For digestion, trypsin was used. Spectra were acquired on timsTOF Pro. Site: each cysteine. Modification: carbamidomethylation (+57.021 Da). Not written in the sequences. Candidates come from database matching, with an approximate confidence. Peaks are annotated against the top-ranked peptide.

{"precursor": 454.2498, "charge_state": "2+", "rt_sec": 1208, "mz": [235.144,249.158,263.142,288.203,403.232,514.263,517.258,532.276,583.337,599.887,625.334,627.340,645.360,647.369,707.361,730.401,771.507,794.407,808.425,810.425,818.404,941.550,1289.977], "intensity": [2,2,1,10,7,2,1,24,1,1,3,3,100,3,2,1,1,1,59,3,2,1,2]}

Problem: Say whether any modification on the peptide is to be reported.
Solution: Modifications to report: none.

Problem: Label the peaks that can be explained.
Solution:
235.144	a_2
263.142	b_2
288.203	y_2
403.232	y_3
514.263	y_4-H2O
532.276	y_4
645.360	y_5
808.425	y_6

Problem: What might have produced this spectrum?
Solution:
#1 VYIEDLR (prob. 0.99)

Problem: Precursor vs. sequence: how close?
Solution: With a calculated m/z of 454.2478, the error comes to +4.4 ppm.

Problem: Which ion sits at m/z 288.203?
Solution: For m/z 288.203, the assignment is y_2: the last 2 residues (LR), charge 1+.

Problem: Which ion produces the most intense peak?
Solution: Identity of m/z 645.360: y_5 - the last 5 residues (IEDLR), charge 1+.